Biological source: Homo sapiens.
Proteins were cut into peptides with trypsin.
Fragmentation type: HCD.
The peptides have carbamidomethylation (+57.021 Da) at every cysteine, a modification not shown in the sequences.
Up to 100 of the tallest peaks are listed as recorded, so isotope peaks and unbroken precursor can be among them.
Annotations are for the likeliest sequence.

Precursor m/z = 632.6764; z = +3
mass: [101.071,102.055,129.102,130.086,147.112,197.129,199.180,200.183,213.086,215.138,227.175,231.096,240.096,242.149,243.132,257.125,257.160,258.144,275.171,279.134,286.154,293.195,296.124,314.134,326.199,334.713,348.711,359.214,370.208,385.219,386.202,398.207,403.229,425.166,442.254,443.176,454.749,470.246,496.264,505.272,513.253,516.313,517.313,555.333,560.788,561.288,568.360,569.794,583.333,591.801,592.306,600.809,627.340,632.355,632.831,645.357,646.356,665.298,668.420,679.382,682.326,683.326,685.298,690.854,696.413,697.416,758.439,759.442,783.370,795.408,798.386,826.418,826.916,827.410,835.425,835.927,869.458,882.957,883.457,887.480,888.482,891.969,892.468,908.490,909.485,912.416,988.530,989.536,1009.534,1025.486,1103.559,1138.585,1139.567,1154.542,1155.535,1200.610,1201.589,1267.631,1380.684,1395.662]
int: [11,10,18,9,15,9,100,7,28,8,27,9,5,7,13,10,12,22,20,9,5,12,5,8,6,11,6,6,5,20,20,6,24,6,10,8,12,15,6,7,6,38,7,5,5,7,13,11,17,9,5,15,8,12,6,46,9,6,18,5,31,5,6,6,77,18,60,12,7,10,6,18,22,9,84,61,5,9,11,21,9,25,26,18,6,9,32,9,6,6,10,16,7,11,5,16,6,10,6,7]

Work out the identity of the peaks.
mz,ion
199.180,a2
835.425,y14^2
696.413,b6
835.927,y14^2+i
758.439,y6
645.357,y5
516.313,y4
988.530,y8
213.086,internal PD
227.175,b2
892.468,y15^2+i
891.969,y15^2
403.229,y3
826.916,y14-17^2
258.144,y2-17
887.480,y7
386.202,y3-17
385.219,y3-18
275.171,y2
697.416,b6+i
668.420,a6
908.490,b8
826.418,y14-18^2
129.102,y1-18
1200.610,y10
1138.585,b10
147.112,y1
600.809,y10^2
470.246,internal GRQQ
243.132,internal EL
568.360,b5
257.160,y2-18
759.442,y6+i
454.749,b8^2
569.794,b10^2
101.071,immonium Q
883.457,y15-18^2+i
257.125,internal QQ
1103.559,y9
102.055,immonium E
882.957,y15-18^2
231.096,internal TE
591.801,y10-18^2
646.356,y5+i
989.536,y8+i
827.410,y14-17^2+i
130.086,y1-17
888.482,y7+i
627.340,y5-18
443.176,internal PDTE
314.134,internal PDT
215.138,internal EL-28
505.272,b9^2
200.183,a2+i
517.313,y4+i
561.288,b10-18^2+i
242.149,internal IQ
690.854,b12^2
685.298,internal PDTELE
348.711,b6^2
1009.534,b9
496.264,b9-18^2
560.788,b10-18^2
592.306,y10-18^2+i
370.208,internal IQQ
296.124,internal PDT-18
679.382,b6-17

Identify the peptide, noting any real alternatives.
LLGRQQPDTELEIQQK
How sure: secure

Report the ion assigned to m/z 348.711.
The ion b6^2 gives the peak at m/z 348.711; it corresponds to the first 6 residues (LLGRQQ), charge 2+.

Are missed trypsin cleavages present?
1, C-terminal to R4.